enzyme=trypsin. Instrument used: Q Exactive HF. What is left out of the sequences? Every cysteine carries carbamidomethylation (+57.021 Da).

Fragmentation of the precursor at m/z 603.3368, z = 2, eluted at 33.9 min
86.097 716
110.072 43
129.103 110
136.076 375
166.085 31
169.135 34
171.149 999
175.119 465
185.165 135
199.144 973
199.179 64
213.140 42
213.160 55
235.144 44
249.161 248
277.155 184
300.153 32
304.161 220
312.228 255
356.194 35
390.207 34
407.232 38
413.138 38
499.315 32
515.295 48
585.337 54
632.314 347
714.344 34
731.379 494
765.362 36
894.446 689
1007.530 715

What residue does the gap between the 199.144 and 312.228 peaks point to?
The gap equals 113.084 and corresponds to leucine or isoleucine (L/I), which has a residue mass of 113.084.

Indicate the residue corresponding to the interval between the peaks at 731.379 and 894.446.
A residue mass of 163.063, that of tyrosine (Y), matches the observed gap of 163.067.

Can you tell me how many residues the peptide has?
Peptide length = 10 residues.

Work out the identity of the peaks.
a2 (171.149), b2 (199.144), immonium L/I (86.097), y8 (1007.530), y7 (894.446), y6 (731.379), y1 (175.119), immonium Y (136.076), y5 (632.314), b3 (312.228), int LY-CO (249.161), int LY (277.155), int VL-CO (185.165), int VL (213.160), y3 (390.207)

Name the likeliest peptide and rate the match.
VVLYVNQNTR
How sure: 99%

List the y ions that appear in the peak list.
y1, y3, y5, y6, y7 and y8.